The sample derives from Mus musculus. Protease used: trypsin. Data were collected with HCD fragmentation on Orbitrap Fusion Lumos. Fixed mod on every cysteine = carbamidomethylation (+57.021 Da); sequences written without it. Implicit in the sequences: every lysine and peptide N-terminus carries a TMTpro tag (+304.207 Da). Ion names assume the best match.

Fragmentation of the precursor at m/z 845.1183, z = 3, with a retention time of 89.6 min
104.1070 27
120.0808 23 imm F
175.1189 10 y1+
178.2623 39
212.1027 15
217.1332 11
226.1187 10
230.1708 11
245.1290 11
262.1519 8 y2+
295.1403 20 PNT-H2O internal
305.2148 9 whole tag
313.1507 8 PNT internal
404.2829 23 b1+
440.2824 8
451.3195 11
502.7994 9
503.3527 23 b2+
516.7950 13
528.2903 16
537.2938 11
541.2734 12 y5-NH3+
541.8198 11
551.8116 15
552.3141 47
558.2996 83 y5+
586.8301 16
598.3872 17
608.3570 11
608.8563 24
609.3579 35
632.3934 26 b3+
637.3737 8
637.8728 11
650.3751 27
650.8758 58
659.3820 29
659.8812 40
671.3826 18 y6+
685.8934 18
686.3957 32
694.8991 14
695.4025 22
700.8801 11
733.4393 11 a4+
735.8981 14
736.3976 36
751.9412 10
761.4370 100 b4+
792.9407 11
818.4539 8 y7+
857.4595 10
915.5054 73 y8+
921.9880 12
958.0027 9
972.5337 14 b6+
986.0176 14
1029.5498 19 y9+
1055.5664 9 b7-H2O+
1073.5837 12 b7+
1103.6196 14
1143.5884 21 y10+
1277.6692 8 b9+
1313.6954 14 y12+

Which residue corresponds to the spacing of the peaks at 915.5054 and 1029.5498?
That is a gap of 114.0444, so it matches asparagine (N) (residue mass 114.0429).

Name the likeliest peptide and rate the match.
1. VVEEPNTFGLNNPFLPQASR (99%)